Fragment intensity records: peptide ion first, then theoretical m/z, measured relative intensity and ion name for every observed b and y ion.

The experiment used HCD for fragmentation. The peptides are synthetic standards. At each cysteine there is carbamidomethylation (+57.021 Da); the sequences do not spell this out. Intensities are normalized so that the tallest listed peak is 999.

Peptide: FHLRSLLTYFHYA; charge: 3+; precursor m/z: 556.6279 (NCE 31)
253.118 590 y2
285.135 999 b2
321.180 144 b5++
377.722 433 b6++
390.177 493 y3
398.219 72 b3
434.264 361 b7++
484.787 397 b8++
537.246 229 y4
566.319 734 b9++
635.833 108 y10++
639.853 156 b10++
641.352 409 b5
692.375 806 y11++
700.309 205 y5
708.383 241 b11++
754.436 361 b6
760.904 313 y12++
801.357 349 y6
867.520 169 b7
914.441 108 y7
968.568 169 b8
1131.631 301 b9
1278.699 229 b10

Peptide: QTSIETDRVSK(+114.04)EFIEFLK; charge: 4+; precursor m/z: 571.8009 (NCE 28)
147.113 480 y1
230.114 190 b2
260.197 160 y2
398.734 160 y6++
407.265 220 y3
496.914 50 b12+++
536.308 839 y4
559.272 60 b5
575.977 270 y13+++
584.324 140 y8++
618.991 529 y14+++
627.840 120 y9++
649.392 999 y5
656.686 180 y15+++
677.374 80 y10++
685.697 210 y16+++
719.379 170 y17+++
755.425 80 y11++
796.460 869 y6
812.938 260 y12++
863.462 460 y13++
925.503 370 y7
927.983 699 y14++
984.525 80 y15++

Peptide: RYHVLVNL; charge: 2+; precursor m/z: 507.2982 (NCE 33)
132.102 230 y1
246.145 280 y2
278.653 649 b4++
320.172 50 b2
335.195 659 b5++
345.213 40 y3
384.729 190 b6++
441.751 110 b7++
457.231 769 b3
556.299 999 b4
669.383 859 b5
768.452 500 b6
857.488 20 y7
882.494 140 b7

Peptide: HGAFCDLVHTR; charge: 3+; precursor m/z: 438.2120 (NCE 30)
175.119 480 y1
195.088 160 b2
207.116 300 y3++
256.651 120 y4++
266.125 170 b3
276.167 250 y2
287.116 70 b5++
313.193 90 y5++
344.629 60 b6++
370.706 20 y6++
413.226 999 y3
450.721 60 y7++
512.294 739 y4
524.256 70 y8++
573.224 70 b5
588.285 80 y10++
625.378 180 y5
688.251 689 b6
740.405 160 y6
801.335 230 b7
900.436 150 y7
1047.504 10 y8

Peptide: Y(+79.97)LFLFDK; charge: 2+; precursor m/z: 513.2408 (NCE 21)
147.113 50 y1
262.140 190 y2
357.121 549 b2
409.208 450 y3
504.189 360 b3
522.292 480 y4
617.273 130 b4
669.361 999 y5
782.445 40 y6

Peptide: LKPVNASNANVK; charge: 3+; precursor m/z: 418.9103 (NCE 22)
147.113 80 y1
242.186 200 b2
246.181 60 y2
273.156 40 y5++
276.679 130 b5++
312.197 120 b6++
316.672 120 y6++
352.190 60 y7++
355.713 50 b7++
360.224 100 y3
409.212 20 y8++
412.735 20 b8++
431.261 350 y4
438.307 30 b4
507.272 500 y10++
545.304 999 y5
552.350 160 b5
571.320 390 y11++
623.388 150 b6
632.336 799 y6
703.373 290 y7
710.420 30 b7
817.416 140 y8
916.485 30 y9

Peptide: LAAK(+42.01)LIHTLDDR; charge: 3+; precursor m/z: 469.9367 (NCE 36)
175.119 500 y1
185.128 310 b2
290.146 999 y2
378.685 260 y6++
405.173 90 y3
426.271 160 b4
435.227 50 y7++
491.769 60 y8++
518.257 160 y4
539.355 20 b5
576.822 190 y9++
612.341 110 y10++
619.305 529 y5
647.859 80 y11++
756.363 999 y6
869.448 649 y7
982.532 410 y8
1152.637 20 y9

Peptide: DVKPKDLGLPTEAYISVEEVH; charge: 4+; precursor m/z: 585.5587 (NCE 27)
156.077 325 y1
215.103 62 b2
255.145 125 y2
306.653 37 y5++
343.198 37 b3
350.169 62 y6++
384.188 75 y3
406.711 112 y7++
455.586 12 b13+++
483.785 12 b9++
513.230 375 y4
576.645 37 b16+++
582.835 25 b11++
612.299 262 y5
647.356 250 b12++
682.875 874 b13++
683.372 637 b6
699.331 999 y6
764.406 599 b14++
812.415 200 y7
820.948 62 b15++
966.562 75 b9
975.478 37 y8

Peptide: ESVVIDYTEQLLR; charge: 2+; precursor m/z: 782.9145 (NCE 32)
175.119 250 y1
217.082 170 b2
288.203 120 y2
316.150 410 b3
401.287 80 y3
415.219 170 b4
529.346 110 y4
658.388 110 y5
759.436 240 y6
922.499 509 y7
1037.526 999 y8
1150.610 969 y9
1249.679 380 y10
1348.747 40 y11

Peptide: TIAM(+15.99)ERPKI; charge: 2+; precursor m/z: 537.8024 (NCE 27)
132.102 10 y1
215.139 380 b2
260.197 10 y2
286.176 90 b3
357.250 70 y3
395.218 30 y6++
430.737 539 y7++
433.212 30 b4
472.255 90 b8++
487.279 110 y8++
513.351 60 y4
562.254 20 b5
642.393 90 y5
718.355 70 b6
789.429 160 y6
860.466 999 y7

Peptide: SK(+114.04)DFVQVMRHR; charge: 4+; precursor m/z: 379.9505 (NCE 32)
165.592 20 b2++
175.119 999 y1
300.163 100 y4++
312.178 180 y2
330.177 30 b2
349.698 200 y5++
413.727 699 y6++
445.204 140 b3
459.738 80 b7++
463.261 609 y7++
536.795 260 y8++
592.273 60 b4
594.309 480 y9++
698.388 40 y5

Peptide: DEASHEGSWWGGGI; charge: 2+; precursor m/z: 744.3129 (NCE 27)
132.102 539 y1
189.123 999 y2
245.077 280 b2
246.145 440 y3
303.166 919 y4
316.114 90 b3
403.146 20 b4
489.246 729 y5
500.194 40 b9++
540.205 100 b5
593.233 100 b10++
621.744 110 b11++
650.255 110 b12++
669.247 220 b6
675.325 120 y6
678.766 200 b13++
726.269 180 b7
762.357 20 y7
813.301 360 b8
819.378 10 y8
948.421 20 y9
999.380 699 b9
1085.480 40 y10
1172.512 80 y11
1185.460 729 b10
1242.481 320 b11
1299.503 200 b12
1356.524 140 b13

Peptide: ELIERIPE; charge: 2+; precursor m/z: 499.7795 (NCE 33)
148.060 20 y1
243.134 230 b2
245.113 959 y2
356.218 10 b3
358.197 40 y3
378.716 60 y6++
514.298 340 y4
641.362 240 b5
643.341 999 y5
754.446 100 b6
756.425 999 y6
869.509 40 y7